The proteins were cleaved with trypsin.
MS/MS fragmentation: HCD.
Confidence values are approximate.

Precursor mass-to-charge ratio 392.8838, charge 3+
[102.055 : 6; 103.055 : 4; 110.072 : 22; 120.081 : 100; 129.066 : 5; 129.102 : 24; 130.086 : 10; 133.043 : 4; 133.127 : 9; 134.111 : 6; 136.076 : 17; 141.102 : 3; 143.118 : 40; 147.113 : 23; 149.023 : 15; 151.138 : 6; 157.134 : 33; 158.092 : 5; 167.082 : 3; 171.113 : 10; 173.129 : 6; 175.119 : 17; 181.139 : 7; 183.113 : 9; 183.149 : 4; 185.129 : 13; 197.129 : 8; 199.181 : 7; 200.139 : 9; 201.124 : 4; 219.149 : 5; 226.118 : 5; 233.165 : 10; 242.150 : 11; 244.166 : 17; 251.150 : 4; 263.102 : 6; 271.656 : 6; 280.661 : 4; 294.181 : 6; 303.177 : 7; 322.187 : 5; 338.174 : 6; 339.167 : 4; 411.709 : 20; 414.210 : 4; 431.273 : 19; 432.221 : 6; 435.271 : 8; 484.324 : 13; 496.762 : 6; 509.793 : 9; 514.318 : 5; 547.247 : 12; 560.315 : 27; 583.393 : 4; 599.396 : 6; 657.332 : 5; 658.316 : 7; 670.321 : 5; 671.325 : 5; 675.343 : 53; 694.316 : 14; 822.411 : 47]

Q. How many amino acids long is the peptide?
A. 10 amino acid residues.

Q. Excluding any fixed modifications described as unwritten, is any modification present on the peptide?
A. Yes (deamidation on N6).

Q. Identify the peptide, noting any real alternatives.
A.
1. LAGLFN(deam)EQRK: firm, 99%

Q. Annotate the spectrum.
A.
immonium E	102.055
immonium F	120.081
internal AG	129.066
y1-H2O	129.102
y1-NH3	130.086
internal GL-CO	143.118
y1	147.113
a2	157.134
internal GL	171.113
b2	185.129
b3	242.150
internal FN(deam)	263.102
y4-H2O^2+	271.656
y4^2+	280.661
y5^2+	338.174
y6^2+	411.709
internal EQR	414.210
y3	431.273
y8^2+	496.762
y4	560.315
y5-H2O	657.332
y5-NH3	658.316
y5	675.343
y6	822.411

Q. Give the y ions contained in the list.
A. y1, y3, y4, y5, y6 and y8.

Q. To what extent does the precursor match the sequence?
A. Compared with the calculated m/z (392.8839), the error amounts to -0.3 ppm.

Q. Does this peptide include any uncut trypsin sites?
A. Missed sites: 1, after R9.